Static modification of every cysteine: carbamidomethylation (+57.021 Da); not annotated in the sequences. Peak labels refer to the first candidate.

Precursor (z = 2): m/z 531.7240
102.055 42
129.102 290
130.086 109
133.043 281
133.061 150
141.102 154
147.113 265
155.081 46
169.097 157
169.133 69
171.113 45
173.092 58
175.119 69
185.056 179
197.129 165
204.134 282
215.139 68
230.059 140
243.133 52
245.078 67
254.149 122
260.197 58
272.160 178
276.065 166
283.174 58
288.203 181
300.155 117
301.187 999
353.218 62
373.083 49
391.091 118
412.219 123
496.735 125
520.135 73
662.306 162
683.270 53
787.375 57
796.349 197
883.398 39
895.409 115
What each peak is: y3 = 301.187, y1-H2O = 129.102, y2 = 204.134, a1 = 133.043, y1 = 147.113, y5++ = 272.160, b2 = 276.065, y4-H2O = 412.219, b3 = 391.091, y1-NH3 = 130.086, b4 = 520.135, internal EL-CO = 215.139, internal DE = 245.078, y3-H2O = 283.174, y7 = 787.375, internal EL = 243.133, b3-H2O = 373.083, internal PG = 155.081, imm. E = 102.055
ID: CDDELEPGK (99%)
Formula: C42H67N11O19S | Calculated mass: 1061.4335 Da | Explained intensity: 58% | Bonds covered: 6 of 8 | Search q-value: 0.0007 | Order taken from the database: C1-D2, L5-E6

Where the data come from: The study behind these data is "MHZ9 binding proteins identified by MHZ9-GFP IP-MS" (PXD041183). In terms of species, the sample is from Oryza sativa. Experimental condition: material: etiolated seedlings; treatment: ethylene; dose: 10 μL/L; time: 8 h ethylene, 2-day-old seedlings; extract: GFP-Trap immunoprecipitation. Protein digestion was performed with trypsin. Data were collected on Q Exactive.